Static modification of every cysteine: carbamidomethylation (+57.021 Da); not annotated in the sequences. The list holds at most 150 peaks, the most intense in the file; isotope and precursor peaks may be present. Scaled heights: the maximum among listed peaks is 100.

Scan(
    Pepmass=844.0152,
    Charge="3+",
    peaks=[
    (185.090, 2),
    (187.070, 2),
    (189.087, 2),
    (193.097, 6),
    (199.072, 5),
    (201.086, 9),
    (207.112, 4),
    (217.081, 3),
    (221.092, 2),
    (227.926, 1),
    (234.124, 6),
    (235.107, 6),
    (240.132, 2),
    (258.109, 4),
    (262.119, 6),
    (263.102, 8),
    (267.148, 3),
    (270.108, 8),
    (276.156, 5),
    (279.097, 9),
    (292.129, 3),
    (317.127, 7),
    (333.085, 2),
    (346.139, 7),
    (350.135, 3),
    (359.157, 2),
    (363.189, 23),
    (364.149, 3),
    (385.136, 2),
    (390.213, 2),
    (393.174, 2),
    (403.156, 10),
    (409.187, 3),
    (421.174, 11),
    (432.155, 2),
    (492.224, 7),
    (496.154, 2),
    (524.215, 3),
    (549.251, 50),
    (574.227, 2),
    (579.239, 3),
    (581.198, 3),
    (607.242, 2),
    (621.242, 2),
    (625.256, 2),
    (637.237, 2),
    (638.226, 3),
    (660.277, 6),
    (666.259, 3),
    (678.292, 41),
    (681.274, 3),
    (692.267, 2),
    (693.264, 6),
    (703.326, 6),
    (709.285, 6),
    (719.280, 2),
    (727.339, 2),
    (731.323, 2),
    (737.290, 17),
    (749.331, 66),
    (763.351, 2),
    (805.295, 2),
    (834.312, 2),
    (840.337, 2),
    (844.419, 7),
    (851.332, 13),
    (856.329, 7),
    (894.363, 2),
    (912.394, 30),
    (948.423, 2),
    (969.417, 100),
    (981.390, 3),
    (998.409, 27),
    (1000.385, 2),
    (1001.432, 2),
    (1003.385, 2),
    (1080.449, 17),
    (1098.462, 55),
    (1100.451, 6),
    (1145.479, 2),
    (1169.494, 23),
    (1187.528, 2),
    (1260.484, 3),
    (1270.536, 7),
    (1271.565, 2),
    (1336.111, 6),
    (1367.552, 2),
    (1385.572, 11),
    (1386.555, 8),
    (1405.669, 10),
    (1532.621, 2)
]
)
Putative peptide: AAYDCGVNFFDTAEGYAEGESEK (99%)
Mods: only the fixed ones
Mass error: -1.6 ppm
Intensity explained: 84%
Bond coverage: 18 of 22
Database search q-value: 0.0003
Observed mass: 2529.024 Da
Order not fixed by the main ion series: A1-D4, E22-K23
Identified fragments:
int. EG 187.070
int. DT-CO 189.087
int. GY-CO 193.097
int. DT-H2O 199.072
int. AE 201.086
int. AY-CO 207.112
int. DT 217.081
int. GY 221.092
int. NF-CO 234.124
int. AY 235.107
int. AEG 258.109
int. NF 262.119
int. FD 263.102
y2 276.156
int. YD 279.097
int. GYA 292.129
int. CGV 317.127
int. DCG 333.085
int. FDT-H2O 346.139
int. AYD 350.135
int. TAEG 359.157
y3 363.189
int. FDT 364.149
a4 393.174
b4-H2O 403.156
int. NFF 409.187
b4 421.174
int. DCGV 432.155
y4 492.224
int. NFFD 524.215
y5 549.251
b5 581.198
b6 638.226
y6-H2O 660.277
y6 678.292
b7-H2O 719.280
y7-H2O 731.323
b7 737.290
y7 749.331
b8-NH3 834.312
b8 851.332
y8 912.394
y9 969.417
b9-NH3 981.390
b9 998.409
y10-H2O 1080.449
y10 1098.462
b10 1145.479
y11 1169.494
b11 1260.484
y12 1270.536
y13-H2O 1367.552
y13 1385.572
y14 1532.621

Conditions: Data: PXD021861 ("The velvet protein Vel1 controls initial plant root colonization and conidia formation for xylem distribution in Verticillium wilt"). The sample material stems from Verticillium dahliae JR2. The proteins had been digested by trypsin. Instrument used: Q Exactive HF. Charge deconvolution was applied to those fragments whose charge was readable.